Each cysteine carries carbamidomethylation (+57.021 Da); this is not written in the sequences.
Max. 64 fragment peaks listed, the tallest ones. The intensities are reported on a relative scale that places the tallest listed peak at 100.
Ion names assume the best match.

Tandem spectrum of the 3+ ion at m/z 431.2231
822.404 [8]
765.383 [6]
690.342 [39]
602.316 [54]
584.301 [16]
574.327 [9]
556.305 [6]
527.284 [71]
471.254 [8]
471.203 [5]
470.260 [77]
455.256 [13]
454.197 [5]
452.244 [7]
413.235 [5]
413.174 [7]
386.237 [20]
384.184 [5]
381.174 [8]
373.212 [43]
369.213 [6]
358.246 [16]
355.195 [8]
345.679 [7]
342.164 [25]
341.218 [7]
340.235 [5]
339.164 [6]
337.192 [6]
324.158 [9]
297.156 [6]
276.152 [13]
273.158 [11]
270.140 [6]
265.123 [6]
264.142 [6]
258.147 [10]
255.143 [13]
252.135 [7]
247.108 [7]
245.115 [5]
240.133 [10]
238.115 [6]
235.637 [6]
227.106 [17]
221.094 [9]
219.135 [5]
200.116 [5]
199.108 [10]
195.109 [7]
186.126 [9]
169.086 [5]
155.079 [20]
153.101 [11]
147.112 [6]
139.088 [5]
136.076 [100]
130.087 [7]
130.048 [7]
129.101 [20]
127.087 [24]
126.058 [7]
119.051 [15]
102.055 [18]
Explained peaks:
147.112 y1 +K
276.152 y2 +E
373.212 y3 +P
470.260 y4 +P
235.637 y4++
527.284 y5 +G
264.142 y5++
690.342 y6 +Y
345.679 y6++
186.126 b2 +KG
273.158 b3 +S
386.237 b4 +I
602.316 b6 +SE
765.383 b7 +Y
822.404 b8 +G
129.101 y1-H2O
130.087 y1-NH3
258.147 y2-H2O
355.195 y3-H2O
452.244 y4-H2O
255.143 b3-H2O
369.213 b4-NH3
455.256 b5-H2O
584.301 b6-H2O
358.246 a4
199.108 int PE-CO
221.094 int YG
227.106 int PE
252.135 int GPP
324.158 int PPE
102.055 imm. E
136.076 imm. Y
Leading candidate: KGSISEYGPPEK (0.99)
Molecular formula: C57H90N14O20
Precursor error: +1.5 ppm
Residues the ladder does not order: K1-G2, S5-E6

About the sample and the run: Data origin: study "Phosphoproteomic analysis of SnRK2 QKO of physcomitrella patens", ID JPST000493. Recorded for this sample: organism: Physcomitrella patens. The peptides come from proteins digested with trypsin. Measured on TripleTOF 5600.